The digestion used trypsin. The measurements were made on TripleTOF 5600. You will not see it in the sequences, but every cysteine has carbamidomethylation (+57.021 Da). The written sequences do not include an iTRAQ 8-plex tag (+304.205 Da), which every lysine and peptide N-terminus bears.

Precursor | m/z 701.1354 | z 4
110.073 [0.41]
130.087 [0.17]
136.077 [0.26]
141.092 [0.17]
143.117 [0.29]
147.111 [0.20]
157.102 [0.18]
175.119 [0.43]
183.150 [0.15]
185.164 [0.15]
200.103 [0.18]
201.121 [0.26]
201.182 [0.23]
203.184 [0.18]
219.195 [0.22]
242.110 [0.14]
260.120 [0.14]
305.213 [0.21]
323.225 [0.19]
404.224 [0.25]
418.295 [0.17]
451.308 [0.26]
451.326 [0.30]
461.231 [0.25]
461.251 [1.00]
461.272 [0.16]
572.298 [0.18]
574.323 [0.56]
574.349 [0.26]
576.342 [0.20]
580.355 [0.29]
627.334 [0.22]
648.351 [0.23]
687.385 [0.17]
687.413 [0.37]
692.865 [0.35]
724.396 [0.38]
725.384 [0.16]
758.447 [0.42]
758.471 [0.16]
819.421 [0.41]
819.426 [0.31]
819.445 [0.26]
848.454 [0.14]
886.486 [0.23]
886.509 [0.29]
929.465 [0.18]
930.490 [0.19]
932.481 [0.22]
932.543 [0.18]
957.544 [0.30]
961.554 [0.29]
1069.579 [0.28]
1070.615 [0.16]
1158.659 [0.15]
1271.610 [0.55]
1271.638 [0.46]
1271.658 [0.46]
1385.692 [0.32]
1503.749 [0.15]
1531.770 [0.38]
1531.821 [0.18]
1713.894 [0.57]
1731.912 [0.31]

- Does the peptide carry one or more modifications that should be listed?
  None.

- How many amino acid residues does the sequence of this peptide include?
  Peptide length = 24 residues.

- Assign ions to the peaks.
  110.073  imm. H
175.119  y1
200.103  int. AQ
305.213  tag ion
404.224  y4
461.251  y5
574.323  y6
576.342  b2
687.385  b4-NH3
687.413  y7
692.865  b10++
758.447  y8
819.426  b5
886.509  y9
957.544  y10
1069.579  b7
1070.615  y11
1271.638  b9
1531.770  b11
1713.894  b13-H2O
1731.912  b13

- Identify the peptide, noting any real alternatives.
  1. RDGADIHSDLFISIAQALLGGTAR (0.99)

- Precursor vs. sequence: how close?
  The computed m/z is 701.1357; the error is therefore -0.5 ppm.

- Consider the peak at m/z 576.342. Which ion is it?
  Peak m/z 576.342 -> b2: the first 2 residues (RD), charge 1+.

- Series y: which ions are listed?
  y1, y4, y5, y6, y7, y8, y9, y10 and y11.